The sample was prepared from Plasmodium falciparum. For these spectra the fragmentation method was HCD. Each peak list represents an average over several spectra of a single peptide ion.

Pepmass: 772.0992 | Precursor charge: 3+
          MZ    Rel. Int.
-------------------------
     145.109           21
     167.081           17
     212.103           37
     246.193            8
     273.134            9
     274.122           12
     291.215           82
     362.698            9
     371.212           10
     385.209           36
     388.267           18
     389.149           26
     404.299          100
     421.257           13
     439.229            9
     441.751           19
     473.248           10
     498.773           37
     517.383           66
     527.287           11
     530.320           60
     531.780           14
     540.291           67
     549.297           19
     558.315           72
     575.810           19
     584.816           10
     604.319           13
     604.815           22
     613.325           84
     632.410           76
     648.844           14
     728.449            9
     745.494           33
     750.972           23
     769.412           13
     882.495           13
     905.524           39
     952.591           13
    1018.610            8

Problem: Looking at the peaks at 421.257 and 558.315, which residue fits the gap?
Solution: The peaks are 137.058 apart, matching histidine (H) with residue mass 137.059.

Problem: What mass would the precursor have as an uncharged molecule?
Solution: M = (m/z − 1.00728) × 3 = 2313.276 Da.

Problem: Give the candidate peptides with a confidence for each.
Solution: [iTRAQ4plex]-IYHPNINTAGAIC[Carbamidomethyl]LDILK[iTRAQ4plex] (prob. 0.99)

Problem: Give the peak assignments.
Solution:
y2: 404.299
b10++: 613.325
y1: 291.215
y4: 632.410
b3: 558.315
y3: 517.383
a3: 530.320
y6: 905.524
b7++: 498.773
internal PN: 212.103
b5++: 385.209
y5: 745.494
internal C[Carbamidomethyl]LD: 389.149
b10-NH3++: 604.815
cleaved tag: 145.109
b6++: 441.751
b9-H2O++: 575.810
b8++: 549.297
b11++: 648.844
b10-H2O++: 604.319
b2: 421.257
b6: 882.495
b5: 769.412
internal IC[Carbamidomethyl]: 274.122
b9++: 584.816
internal PNIN: 439.229
y7: 1018.610

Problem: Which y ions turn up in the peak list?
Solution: y1, y2, y3, y4, y5, y6 and y7.

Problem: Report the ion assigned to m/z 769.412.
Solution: m/z: 769.412 | Ion: b5 | Description: the first 5 residues (IYHPN), charge 1+